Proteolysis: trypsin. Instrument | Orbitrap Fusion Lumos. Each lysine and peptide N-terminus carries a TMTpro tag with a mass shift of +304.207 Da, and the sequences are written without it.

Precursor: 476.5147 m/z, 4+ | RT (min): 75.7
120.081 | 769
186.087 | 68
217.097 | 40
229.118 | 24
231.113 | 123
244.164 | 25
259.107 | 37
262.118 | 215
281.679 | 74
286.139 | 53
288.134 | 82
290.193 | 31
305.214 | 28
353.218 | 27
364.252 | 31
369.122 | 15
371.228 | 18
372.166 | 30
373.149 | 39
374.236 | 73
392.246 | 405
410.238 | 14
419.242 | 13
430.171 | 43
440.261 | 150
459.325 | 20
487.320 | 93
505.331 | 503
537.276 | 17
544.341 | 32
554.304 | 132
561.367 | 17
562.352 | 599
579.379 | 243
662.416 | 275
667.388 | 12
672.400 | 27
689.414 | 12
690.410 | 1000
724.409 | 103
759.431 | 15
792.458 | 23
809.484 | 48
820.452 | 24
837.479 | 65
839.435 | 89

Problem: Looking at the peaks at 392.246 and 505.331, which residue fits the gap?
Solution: For a gap of 113.085, the match is leucine or isoleucine (L/I), with residue mass 113.084.

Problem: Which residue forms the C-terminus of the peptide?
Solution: Arginine, i.e. R.

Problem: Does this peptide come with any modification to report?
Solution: Modifications to report: none.

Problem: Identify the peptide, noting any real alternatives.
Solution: SLGQFNLDGINPAPR
Confidence: high

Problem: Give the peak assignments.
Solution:
Imm-F 120.08
internal-GQ 186.09
internal-LD 229.12
internal-FN 262.12
internal-LDG 286.14
whole tag 305.21
a(1) 364.25
b(1) 392.25
y(4) 440.26
b(2)-H2O 487.32
b(2) 505.33
y(5)-NH3 537.28
b(3)-H2O 544.34
y(5) 554.30
b(3) 562.35
a(4) 662.42
y(6) 667.39
b(4)-H2O 672.40
b(4) 690.41
y(7) 724.41
a(5) 809.48
b(5)-NH3 820.45
b(5) 837.48
y(8) 839.44

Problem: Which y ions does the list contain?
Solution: y4, y5, y6, y7 and y8.

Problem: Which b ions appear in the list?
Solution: b1, b2, b3, b4 and b5.

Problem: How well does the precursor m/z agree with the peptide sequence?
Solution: Referenced to the computed m/z of 476.5144, the error is +0.7 ppm.

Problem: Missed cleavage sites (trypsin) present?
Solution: Count: 0.